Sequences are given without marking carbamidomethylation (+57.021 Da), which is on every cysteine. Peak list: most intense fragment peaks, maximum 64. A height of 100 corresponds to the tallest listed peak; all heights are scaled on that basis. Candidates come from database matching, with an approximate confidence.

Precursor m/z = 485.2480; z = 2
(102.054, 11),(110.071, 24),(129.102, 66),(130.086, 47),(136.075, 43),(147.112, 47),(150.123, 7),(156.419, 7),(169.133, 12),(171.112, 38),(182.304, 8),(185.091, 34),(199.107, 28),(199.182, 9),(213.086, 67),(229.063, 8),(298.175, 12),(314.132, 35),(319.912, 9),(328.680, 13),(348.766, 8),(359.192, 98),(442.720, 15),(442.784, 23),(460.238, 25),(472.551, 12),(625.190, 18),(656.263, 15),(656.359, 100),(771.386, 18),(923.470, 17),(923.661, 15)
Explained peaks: 129.10 = y1-H2O, 130.09 = y1-NH3, 147.11 = y1, 171.11 = a2, 185.09 = int PD-CO, 199.11 = b2, 213.09 = int PD, 298.18 = int PVT, 314.13 = b3, 328.68 = y6^2, 359.19 = y3, 460.24 = y4, 656.36 = y6, 771.39 = y7
Top candidate: TPDPVTPDK [almost certain]
Modifications: none | Explained intensity: 71% | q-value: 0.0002 | Protein match: Beta-ketoacyl-[acyl-carrier-protein] synthase III (fabH, A0AA87NVR5) | Residues: 68-76 | Order not shown by the fragments: T1-P2, P4-V5, P7-D8

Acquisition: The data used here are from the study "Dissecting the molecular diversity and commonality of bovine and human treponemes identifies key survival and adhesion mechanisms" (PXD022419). Conditions of this sample: material: cell pellet. The protease here was trypsin. Measured on Q Exactive.